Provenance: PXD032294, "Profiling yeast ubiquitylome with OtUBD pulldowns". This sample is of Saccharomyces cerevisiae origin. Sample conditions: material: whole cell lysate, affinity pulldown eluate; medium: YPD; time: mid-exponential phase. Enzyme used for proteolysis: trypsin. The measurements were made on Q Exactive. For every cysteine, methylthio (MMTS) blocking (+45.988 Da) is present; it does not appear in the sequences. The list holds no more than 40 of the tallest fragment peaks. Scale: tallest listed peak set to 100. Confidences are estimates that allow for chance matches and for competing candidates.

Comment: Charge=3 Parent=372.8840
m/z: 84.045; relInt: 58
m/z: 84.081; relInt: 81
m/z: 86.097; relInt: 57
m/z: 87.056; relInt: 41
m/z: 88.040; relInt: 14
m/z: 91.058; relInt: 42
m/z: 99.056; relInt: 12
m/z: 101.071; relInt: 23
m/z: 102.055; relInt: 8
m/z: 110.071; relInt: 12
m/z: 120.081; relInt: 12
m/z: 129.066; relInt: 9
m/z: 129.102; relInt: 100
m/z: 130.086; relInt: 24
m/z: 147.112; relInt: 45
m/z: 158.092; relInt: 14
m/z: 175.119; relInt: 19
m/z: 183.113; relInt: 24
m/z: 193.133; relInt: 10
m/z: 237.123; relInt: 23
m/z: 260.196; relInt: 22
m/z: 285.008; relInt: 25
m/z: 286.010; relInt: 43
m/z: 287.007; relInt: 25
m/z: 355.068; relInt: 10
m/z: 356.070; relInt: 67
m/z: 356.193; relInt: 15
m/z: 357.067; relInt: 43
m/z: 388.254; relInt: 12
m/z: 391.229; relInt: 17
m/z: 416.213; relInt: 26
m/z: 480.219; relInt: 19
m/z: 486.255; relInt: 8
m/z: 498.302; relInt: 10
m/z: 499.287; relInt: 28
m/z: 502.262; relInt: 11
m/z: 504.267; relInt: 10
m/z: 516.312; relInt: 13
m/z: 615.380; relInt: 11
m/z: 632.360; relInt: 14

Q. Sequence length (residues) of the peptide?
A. The peptide is 10 residues long.

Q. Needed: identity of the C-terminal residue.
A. K = lysine.

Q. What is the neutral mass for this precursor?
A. Subtract 1.00728 from the m/z and multiply the result by 3: 1115.630 Da.

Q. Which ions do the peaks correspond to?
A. 147.11 y1 | 260.20 y2 | 388.25 y3 | 516.31 y4 | 615.38 y5 | 502.26 b5 | 129.10 y1-H2O | 130.09 y1-NH3 | 498.30 y4-H2O | 499.29 y4-NH3 | 486.26 y9-NH3++ | 356.19 b4-H2O | 84.05 imm(Q-NH3) | 84.08 imm(K-NH3) | 86.10 imm(L/I) | 101.07 imm(Q)

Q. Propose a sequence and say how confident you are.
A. {"KSGTQVQQIK": "very high"}

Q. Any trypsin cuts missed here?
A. Cleavage was missed after K1, for a total of 1.

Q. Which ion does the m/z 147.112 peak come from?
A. The ion at m/z 147.112 is y1, corresponding to the last residue (K), charge 1+.